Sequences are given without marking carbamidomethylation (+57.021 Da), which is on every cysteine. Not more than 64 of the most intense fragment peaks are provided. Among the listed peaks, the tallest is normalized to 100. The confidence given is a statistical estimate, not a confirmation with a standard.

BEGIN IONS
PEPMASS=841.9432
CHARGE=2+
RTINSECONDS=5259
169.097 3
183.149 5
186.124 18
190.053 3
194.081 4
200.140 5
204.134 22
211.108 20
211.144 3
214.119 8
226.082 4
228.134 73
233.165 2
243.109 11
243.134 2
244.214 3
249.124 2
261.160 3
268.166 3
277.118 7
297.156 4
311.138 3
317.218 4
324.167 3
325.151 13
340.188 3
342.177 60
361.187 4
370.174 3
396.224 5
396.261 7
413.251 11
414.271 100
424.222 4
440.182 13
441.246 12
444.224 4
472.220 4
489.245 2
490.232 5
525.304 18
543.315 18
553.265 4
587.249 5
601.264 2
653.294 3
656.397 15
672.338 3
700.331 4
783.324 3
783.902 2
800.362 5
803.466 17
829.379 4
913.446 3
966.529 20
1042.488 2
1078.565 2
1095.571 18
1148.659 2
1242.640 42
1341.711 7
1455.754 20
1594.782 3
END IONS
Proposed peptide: VQNVFEYFIEPLGK
Certainty: secure, 99%
Chemical formula: C81H119N17O22
Calculated monoisotopic mass: 1681.8716 Da
Bond coverage: 11 of 13
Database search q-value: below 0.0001
Protein match: Adaptor protein (AP) family protein (EHI_013040, B1N2V8)
Protein's organism: Entamoeba histolytica
Measured neutral mass: 1681.872 Da
Identified fragments:
* 183.149 = internal PL-CO
* 186.124 = y2-H2O
* 200.140 = a2
* 204.134 = y2
* 211.108 = b2-NH3
* 211.144 = internal PL
* 214.119 = internal NV
* 228.134 = b2
* 233.165 = internal FI-CO
* 243.109 = internal QN
* 243.134 = internal IE
* 249.124 = internal FE-CO
* 261.160 = internal FI
* 268.166 = internal PLG
* 277.118 = internal FE
* 311.138 = internal YF
* 317.218 = y3
* 324.167 = b3-H2O
* 325.151 = b3-NH3
* 340.188 = internal IEP
* 342.177 = b3
* 361.187 = internal NVF
* 396.261 = y4-H2O
* 413.251 = a4
* 414.271 = y4
* 424.222 = b4-NH3
* 440.182 = internal FEY
* 441.246 = b4
* 489.245 = internal QNVF
* 490.232 = internal NVFE
* 525.304 = y5-H2O
* 543.315 = y5
* 553.265 = internal EYFI
* 587.249 = internal FEYF
* 656.397 = y6
* 700.331 = b6-NH3
* 783.902 = y13-NH3++
* 803.466 = y7
* 966.529 = y8
* 1095.571 = y9
* 1242.640 = y10
* 1341.711 = y11
* 1455.754 = y12

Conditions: The sample is from Entamoeba histolytica HM-1:IMSS. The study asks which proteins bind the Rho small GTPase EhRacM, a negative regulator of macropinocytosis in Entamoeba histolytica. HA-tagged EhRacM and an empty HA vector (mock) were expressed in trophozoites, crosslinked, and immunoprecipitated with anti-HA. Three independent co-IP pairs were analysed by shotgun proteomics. For digestion, trypsin was used. MS/MS acquired on Orbitrap Fusion Lumos.